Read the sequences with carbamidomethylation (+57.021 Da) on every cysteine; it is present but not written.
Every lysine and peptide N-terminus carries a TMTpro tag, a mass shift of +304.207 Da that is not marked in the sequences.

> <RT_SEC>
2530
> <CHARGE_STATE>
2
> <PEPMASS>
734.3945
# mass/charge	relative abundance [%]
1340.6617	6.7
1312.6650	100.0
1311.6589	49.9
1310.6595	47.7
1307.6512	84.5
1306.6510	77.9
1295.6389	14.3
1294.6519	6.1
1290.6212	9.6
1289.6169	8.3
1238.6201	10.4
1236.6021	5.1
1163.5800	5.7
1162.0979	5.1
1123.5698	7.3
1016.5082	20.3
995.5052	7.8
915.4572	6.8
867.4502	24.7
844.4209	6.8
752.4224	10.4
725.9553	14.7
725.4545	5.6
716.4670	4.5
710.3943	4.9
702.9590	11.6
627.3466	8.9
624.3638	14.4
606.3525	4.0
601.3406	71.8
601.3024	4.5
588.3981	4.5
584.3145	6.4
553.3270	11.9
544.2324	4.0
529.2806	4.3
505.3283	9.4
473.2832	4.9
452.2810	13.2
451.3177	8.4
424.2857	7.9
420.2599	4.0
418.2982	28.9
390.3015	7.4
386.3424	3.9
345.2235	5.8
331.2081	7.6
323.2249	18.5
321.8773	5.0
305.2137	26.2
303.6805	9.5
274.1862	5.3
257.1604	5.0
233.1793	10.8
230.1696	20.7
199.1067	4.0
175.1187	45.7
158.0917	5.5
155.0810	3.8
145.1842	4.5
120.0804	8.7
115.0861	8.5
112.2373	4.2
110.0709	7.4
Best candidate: FTAQDQQAVR (confidence 0.99)
Modified residues: only the fixed ones
Calculated monoisotopic mass: 1466.7802 Da
Source protein: GTPase IMAP family member 1 (GIMAP1, Q8WWP7)
Position in protein: 124-133
Protein's organism: Homo sapiens
Identified fragments: 120.0804 immonium F | 158.0917 y_1-NH3 | 175.1187 y_1 | 257.1604 y_2-NH3 | 274.1862 y_2 | 305.2137 whole tag | 345.2235 y_3 | 424.2857 a_1 | 452.2810 b_1 | 473.2832 y_4 | 553.3270 b_2 | 584.3145 y_5-NH3 | 601.3406 y_5 | 606.3525 b_3-H2O | 624.3638 b_3 | 752.4224 b_4 | 844.4209 y_7 | 867.4502 b_5 | 915.4572 y_8 | 995.5052 b_6 | 1016.5082 y_9 | 1123.5698 b_7

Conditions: Sample species: Homo sapiens. The sample was digested using trypsin. The mass spectrometer used was Orbitrap Exploris 480, with HCD as the fragmentation method.